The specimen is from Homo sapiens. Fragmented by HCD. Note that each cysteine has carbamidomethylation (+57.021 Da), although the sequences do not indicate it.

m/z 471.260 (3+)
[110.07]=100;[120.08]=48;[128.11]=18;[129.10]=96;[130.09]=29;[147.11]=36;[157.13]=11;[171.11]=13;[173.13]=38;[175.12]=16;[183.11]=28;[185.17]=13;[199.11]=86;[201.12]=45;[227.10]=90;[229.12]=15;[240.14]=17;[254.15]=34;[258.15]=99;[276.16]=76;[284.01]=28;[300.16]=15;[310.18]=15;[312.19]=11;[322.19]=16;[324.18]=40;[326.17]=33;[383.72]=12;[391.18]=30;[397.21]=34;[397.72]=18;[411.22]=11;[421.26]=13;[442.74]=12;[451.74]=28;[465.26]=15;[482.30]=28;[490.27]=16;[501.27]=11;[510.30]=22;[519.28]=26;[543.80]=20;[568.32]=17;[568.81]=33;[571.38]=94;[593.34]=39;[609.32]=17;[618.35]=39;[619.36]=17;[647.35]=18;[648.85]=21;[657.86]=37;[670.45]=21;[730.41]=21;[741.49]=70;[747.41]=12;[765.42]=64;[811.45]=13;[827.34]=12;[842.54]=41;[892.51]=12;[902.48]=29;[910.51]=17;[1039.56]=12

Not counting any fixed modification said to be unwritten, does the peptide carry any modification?
No modifications to list.

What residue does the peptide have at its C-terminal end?
Lysine [K].

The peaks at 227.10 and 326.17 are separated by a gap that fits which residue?
Gap of 99.07 observed, consistent with residue mass 99.07 for valine (V).

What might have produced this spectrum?
PEVALHFVKDEK (99%)

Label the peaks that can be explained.
* 110.07 = immonium H
* 120.08 = immonium F
* 129.10 = y1-H2O
* 130.09 = y1-NH3
* 147.11 = y1
* 171.11 = int. VA
* 199.11 = a2
* 201.12 = int. EV-CO
* 227.10 = b2
* 229.12 = int. EV
* 258.15 = y2-H2O
* 276.16 = y2
* 300.16 = int. EVA
* 322.19 = int. ALH
* 324.18 = b6²⁺
* 326.17 = b3
* 391.18 = y3
* 397.21 = b4
* 397.72 = b7²⁺
* 421.26 = int. VALH
* 442.74 = y7-H2O²⁺
* 451.74 = y7²⁺
* 465.26 = precursor-H2O³⁺
* 482.30 = a5
* 490.27 = int. FVKD
* 501.27 = y4-H2O
* 510.30 = b5
* 519.28 = y4
* 543.80 = y9²⁺
* 568.81 = b10²⁺
* 593.34 = y10²⁺
* 618.35 = y5
* 619.36 = a6
* 647.35 = b6
* 648.85 = y11-H2O²⁺
* 657.86 = y11²⁺
* 747.41 = y6-H2O
* 765.42 = y6
* 902.48 = y7

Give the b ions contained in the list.
b2, b3, b4, b5, b6, b7 and b10.

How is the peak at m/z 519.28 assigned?
m/z 519.28 is assigned as y4, that is, the last 4 residues (KDEK), charge 1+.

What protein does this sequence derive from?
Coatomer subunit alpha (COPA, P53621), residues 635 to 646.